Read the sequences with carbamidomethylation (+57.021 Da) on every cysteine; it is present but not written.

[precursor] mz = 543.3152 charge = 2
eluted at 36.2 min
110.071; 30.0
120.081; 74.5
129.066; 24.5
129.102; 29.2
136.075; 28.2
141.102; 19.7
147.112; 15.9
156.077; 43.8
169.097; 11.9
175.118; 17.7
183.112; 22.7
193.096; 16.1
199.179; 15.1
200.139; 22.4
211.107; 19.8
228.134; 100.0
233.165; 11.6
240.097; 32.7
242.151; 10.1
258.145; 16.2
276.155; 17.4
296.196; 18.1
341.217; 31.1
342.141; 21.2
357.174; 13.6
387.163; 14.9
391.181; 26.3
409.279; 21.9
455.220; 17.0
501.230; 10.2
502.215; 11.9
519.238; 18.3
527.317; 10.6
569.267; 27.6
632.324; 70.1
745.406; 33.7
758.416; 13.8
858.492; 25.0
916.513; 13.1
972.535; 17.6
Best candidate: INLILQDEK
Chance of being right: 99%
Calculated mass: 1084.6128 Da
Precursor error: +2.8 ppm
Share of listed intensity explained: 49%
Bond coverage: 8 of 8
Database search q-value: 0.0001
Ions assigned:
147.112	y(1) +K
276.155	y(2) +E
391.181	y(3) +D
519.238	y(4) +Q
632.324	y(5) +L
745.406	y(6) +I
858.492	y(7) +L
972.535	y(8) +N
228.134	b(2) +IN
341.217	b(3) +L
129.102	y(1)-H2O
258.145	y(2)-H2O
501.230	y(4)-H2O
502.215	y(4)-NH3
211.107	b(2)-NH3
200.139	a(2)
242.151	int LQ
357.174	int LQD

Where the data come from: Cleaved with trypsin. Instrument: Q Exactive, HCD.